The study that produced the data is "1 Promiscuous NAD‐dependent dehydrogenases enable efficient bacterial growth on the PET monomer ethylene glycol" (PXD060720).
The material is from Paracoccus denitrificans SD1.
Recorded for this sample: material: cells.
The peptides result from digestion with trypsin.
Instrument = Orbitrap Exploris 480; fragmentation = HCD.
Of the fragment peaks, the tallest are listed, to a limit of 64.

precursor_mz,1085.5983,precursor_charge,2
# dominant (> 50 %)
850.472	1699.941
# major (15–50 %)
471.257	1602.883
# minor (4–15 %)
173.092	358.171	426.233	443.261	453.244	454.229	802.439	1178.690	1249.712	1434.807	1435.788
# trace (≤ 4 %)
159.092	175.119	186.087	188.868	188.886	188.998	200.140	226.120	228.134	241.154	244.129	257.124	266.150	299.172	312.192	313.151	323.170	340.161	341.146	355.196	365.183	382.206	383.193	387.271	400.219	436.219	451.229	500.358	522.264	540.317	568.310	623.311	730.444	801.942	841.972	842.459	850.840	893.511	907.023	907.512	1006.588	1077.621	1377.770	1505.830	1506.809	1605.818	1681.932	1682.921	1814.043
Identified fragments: 175.12 y1 +R | 387.27 y3 +LV | 500.36 y4 +L | 730.44 y6 +TE | 893.51 y7 +Y | 1006.59 y8 +L | 1077.62 y9 +A | 1178.69 y10 +T | 1249.71 y11 +A | 1377.77 y12 +Q | 1434.81 y13 +G | 1505.83 y14 +A | 1602.88 y15 +P | 801.94 y15^2+ | 1699.94 y16 +P | 850.47 y16^2+ | 907.02 y17^2+ +L | 173.09 b2 +TA | 244.13 b3 +A | 358.17 b4 +N | 471.26 b5 +L | 568.31 b6 +P | 1681.93 y16-H2O | 1682.92 y16-NH3 | 226.12 b3-H2O | 340.16 b4-H2O | 341.15 b4-NH3 | 453.24 b5-H2O | 454.23 b5-NH3 | 443.26 a5 | 540.32 a6 | 186.09 AN internal | 200.14 NL-CO internal | 228.13 NL internal | 257.12 AAN internal | 266.15 PPA internal | 299.17 ANL internal | 323.17 PPAG internal | 451.23 PPAGQ internal | 522.26 PPAGQA internal | 802.44 y15^2+ isotope
First choice: TAANLPPAGQATALYTELLVR
Confidence: very strong
Alternatives: none in contention
Mods: none
Calculated mass: 2169.1794 Da
Cleavages seen: 17 of 20
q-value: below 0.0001
Taxon: Paracoccus denitrificans
Residues the ladder does not order: T1-A2, T16-E17, L19-V20